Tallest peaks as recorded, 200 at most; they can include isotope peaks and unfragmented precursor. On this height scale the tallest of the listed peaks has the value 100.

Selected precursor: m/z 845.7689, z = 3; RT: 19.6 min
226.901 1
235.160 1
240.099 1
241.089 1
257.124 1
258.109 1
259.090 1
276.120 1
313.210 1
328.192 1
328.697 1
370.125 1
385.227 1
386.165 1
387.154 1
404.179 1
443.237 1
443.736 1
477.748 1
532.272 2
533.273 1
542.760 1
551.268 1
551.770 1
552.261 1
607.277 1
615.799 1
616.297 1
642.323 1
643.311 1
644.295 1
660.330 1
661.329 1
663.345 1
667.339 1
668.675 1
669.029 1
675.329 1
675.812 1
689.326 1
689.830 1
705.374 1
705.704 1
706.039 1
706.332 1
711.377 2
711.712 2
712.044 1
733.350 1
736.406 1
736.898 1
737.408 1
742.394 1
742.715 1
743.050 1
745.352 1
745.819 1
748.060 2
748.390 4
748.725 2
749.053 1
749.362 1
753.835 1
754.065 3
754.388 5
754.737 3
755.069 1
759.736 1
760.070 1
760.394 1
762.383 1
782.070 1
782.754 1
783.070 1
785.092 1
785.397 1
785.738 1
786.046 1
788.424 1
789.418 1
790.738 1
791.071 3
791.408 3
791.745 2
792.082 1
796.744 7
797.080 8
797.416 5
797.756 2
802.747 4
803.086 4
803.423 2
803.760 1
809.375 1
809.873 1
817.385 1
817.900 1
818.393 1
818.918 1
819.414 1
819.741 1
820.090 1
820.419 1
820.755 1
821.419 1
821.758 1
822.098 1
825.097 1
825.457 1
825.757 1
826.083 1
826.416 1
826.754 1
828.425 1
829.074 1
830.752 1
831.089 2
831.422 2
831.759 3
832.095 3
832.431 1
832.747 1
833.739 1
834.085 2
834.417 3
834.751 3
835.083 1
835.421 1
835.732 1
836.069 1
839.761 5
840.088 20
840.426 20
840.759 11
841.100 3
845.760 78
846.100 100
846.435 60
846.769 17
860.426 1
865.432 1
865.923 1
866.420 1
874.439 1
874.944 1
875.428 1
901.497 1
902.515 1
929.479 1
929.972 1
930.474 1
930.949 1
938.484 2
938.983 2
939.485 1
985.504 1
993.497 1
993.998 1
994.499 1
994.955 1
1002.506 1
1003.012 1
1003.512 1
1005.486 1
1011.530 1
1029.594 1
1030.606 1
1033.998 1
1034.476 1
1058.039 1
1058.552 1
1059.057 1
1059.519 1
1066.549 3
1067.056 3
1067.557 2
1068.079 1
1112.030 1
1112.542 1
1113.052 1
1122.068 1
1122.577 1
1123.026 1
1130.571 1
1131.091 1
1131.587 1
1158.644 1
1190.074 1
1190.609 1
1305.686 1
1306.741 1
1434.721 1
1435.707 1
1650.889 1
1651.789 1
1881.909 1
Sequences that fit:
- RRRGETESEEFEKLKQKQQE (prob. 99%)
Mods: none | Calculated monoisotopic mass: 2534.2837 Da | Mass error: +0.5 ppm | Cleavages seen: 16 of 19 | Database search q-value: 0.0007 | From protein: Caldesmon (CALD1, Q05682) | Protein's organism: Homo sapiens | Neutral mass: 2534.285 Da
Annotation: b3^2 235.160 | internal QQ 257.124 | y2-18 258.109 | y2-17 259.090 | y2 276.120 | b2 313.210 | b5^2 328.192 | y3-18 386.165 | y3-17 387.154 | y3 404.179 | b7^2 443.237 | b7^2 13C 443.736 | b8-18^2 477.748 | y4 532.272 | y4 13C 533.273 | b9-17^2 542.760 | b9^2 551.268 | b9^2 13C 551.770 | b10-17^2 607.277 | b10^2 615.799 | b10^2 13C 616.297 | y5-18 642.323 | y5-17 643.311 | y5 660.330 | y5 13C 661.329 | b11^2 689.326 | b11^2 13C 689.830 | b12^2 753.835 | y6 788.424 | b13-17^2 809.375 | b13-17^2 13C 809.873 | b13^2 817.900 | precursor-18^3 839.761 | precursor-17^3 840.088 | precursor-17^3 13C 840.426 | precursor-17^3 13C2 840.759 | precursor-17^3 13C3 841.100 | precursor^3 845.760 | precursor^3 13C 846.100 | precursor^3 13C2 846.435 | precursor^3 13C3 846.769 | b14-18^2 865.432 | b14-17^2 865.923 | b14-17^2 13C 866.420 | b14^2 874.439 | b14^2 13C 874.944 | y7 901.497 | b15-18^2 929.479 | b15-17^2 929.972 | b15-17^2 13C 930.474 | b15^2 938.484 | b15^2 13C 938.983 | b15^2 13C2 939.485 | b16-18^2 993.497 | b16-17^2 993.998 | b16-17^2 13C 994.499 | b16^2 1002.506 | b16^2 13C 1003.012 | b16^2 13C2 1003.512 | y16^2 1005.486 | y8 1029.594 | y8 13C 1030.606 | y17^2 1033.998 | b17-17^2 1058.039 | b17^2 1066.549 | b17^2 13C 1067.056 | b17^2 13C2 1067.557 | y18^2 1112.030 | b18-17^2 1122.068 | b18-17^2 13C 1122.577 | b18^2 1130.571 | y9 1158.644 | y19^2 1190.074

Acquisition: Species: Homo sapiens. The sample: material: blood serum; clinical group: healthy; extract: endogenous peptides (below 10 kDa ultrafiltrate, C18 desalted). No enzymatic digestion preceded the measurement of these peptides. Run on Q Exactive HF.